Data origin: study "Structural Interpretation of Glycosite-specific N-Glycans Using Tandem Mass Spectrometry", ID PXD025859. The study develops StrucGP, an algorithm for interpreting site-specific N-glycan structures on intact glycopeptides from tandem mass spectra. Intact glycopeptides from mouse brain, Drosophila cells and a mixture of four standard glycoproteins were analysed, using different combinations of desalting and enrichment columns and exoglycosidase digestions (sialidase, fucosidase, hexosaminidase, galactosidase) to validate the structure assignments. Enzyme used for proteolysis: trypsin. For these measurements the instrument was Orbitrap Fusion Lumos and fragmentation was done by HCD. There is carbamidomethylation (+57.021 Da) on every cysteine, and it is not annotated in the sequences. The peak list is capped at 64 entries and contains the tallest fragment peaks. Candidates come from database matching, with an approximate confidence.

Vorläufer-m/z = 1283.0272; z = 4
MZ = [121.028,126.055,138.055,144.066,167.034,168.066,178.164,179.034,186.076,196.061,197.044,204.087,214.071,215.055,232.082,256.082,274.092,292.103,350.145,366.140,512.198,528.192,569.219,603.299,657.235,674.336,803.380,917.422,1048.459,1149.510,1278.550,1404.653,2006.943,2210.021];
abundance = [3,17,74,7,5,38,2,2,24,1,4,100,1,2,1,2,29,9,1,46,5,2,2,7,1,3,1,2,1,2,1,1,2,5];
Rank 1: AVISMLN(HexNAc7Hex6Fuc1NeuAc2)ETMNEAPEETK
Confidence: probable, 90%
Next best: none found
Molecular formula: C203H334N30O117S2
Calculated monoisotopic mass: 5128.0549 Da
Mass error: +4.8 ppm
Organism: Mus musculus
Precursor neutral mass: 5128.080 Da
Residues whose order the peaks leave open: A1-N7, P14-K18
Fragment assignments:
- HexNAc fragment, 138.055
- HexNAc fragment, 144.066
- HexNAc-2H2O, 168.066
- HexNAc-H2O, 186.076
- HexNAc, 204.087
- NeuAc-H2O, 274.092
- NeuAc, 292.103
- HexHexNAc, 366.140
- HexHexNAcFuc, 512.198
- Hex2HexNAc, 528.192
- y_5, 603.299
- HexHexNAcNeuAc, 657.235
- y_6, 674.336
- y_7, 803.380
- y_8, 917.422
- y_9, 1048.459
- y_10, 1149.510
- y_11, 1278.550
- b_13, 1404.653
- Y0, 2006.943
- Y1, 2210.021